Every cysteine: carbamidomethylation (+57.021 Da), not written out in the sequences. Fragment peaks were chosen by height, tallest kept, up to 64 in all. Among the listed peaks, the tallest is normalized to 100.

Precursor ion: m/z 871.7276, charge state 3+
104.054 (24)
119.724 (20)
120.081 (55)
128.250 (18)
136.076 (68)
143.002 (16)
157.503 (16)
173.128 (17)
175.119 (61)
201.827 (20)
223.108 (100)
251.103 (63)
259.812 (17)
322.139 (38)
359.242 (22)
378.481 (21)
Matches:
  SYAAEDATVIFGTVYDDSM[Oxidation]SDALR - low, 60%
Measured neutral mass: 2612.161 Da
Annotation:
  104.054 immonium M
  120.081 immonium F
  136.076 immonium Y
  175.119 y1
  223.108 a2
  251.103 b2
  322.139 b3
  359.242 y3

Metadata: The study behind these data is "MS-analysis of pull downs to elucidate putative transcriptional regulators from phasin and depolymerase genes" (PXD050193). Organism: Cupriavidus necator H16. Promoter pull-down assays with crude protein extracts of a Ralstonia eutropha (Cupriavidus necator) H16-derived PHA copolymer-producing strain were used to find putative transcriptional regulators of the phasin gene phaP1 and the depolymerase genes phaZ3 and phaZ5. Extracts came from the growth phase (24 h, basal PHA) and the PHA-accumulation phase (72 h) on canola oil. enzyme=trypsin. The mass spectrometer used for acquisition was Q Exactive HF. Fragments with a clear isotope pattern were recalculated as singly charged ions.